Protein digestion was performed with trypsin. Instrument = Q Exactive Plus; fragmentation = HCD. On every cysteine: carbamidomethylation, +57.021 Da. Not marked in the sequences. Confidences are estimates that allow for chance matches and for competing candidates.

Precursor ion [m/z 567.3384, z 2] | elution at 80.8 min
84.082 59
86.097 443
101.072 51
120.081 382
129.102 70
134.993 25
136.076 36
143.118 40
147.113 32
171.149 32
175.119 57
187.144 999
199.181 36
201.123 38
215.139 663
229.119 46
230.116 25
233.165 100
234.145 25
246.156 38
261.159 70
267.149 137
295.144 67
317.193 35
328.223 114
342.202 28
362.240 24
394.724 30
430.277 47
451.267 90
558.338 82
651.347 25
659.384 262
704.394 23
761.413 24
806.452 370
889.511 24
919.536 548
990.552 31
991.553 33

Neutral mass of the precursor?
1132.662 Da, found by subtracting 1.00728 from the m/z and multiplying the difference by 2.

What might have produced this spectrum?
TILFTQLAAR
Probability correct: 99%

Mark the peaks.
175.12: y1 | 246.16: y2 | 317.19: y3 | 430.28: y4 | 558.34: y5 | 659.38: y6 | 806.45: y7 | 919.54: y8 | 215.14: b2 | 328.22: b3 | 704.39: b6 | 394.72: y7-H2O^2 | 451.27: y8-H2O^2 | 187.14: a2 | 233.17: internal LF-CO | 261.16: internal LF | 86.10: imm. L/I | 101.07: imm. Q | 120.08: imm. F

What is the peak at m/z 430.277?
The ion y4 accounts for m/z 430.277: the last 4 residues (LAAR), charge 1+.

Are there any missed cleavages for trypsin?
It has none.